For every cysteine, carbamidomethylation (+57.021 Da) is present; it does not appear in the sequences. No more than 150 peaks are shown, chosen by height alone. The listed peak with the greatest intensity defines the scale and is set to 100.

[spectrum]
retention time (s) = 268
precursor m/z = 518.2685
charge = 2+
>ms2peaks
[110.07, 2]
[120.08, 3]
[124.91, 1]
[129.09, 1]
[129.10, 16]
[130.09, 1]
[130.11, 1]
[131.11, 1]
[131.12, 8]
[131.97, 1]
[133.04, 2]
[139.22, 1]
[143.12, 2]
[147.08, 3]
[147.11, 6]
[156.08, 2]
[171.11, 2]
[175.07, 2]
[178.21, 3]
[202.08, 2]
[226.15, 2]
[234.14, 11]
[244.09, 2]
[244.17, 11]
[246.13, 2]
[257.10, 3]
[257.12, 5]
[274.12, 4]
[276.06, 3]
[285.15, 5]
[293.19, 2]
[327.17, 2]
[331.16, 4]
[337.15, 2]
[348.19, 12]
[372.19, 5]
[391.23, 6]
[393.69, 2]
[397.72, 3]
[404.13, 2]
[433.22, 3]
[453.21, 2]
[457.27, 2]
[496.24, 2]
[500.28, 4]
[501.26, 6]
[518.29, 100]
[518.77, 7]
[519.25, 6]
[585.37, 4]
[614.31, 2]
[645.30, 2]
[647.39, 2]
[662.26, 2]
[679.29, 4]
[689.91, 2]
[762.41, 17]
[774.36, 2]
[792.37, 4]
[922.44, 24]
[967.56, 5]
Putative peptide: LCDQKFPK
Certainty: 99%
Other candidates: nothing close
PTMs: only the fixed ones | Precursor mass error: +0.5 ppm | Intensity explained: 34% | Bond coverage: 6 of 7 | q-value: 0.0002 | Observed mass: 1034.522 Da | Stretches of unproven order: Q4-K5
Annotated peaks:
y7+: 922.44
y6+: 762.41
y1-H2O+: 129.10
y2+: 244.17
y3+: 391.23
DQKF internal: 519.25
y1+: 147.11
DQK internal: 372.19
b2+: 274.12
b6+: 792.37
immonium F: 120.08
y5+: 647.39
y2-H2O+: 226.15
b5+: 645.30
b6-H2O+: 774.36
a2+: 246.13
immonium C(cam): 133.04
y7-NH3++: 453.21
y1-H2O+ isotope: 130.11
y1-NH3+: 130.09

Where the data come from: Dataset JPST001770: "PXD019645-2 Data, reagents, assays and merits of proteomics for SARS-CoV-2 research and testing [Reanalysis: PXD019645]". enzyme=trypsin. Instrument = Orbitrap Fusion Lumos.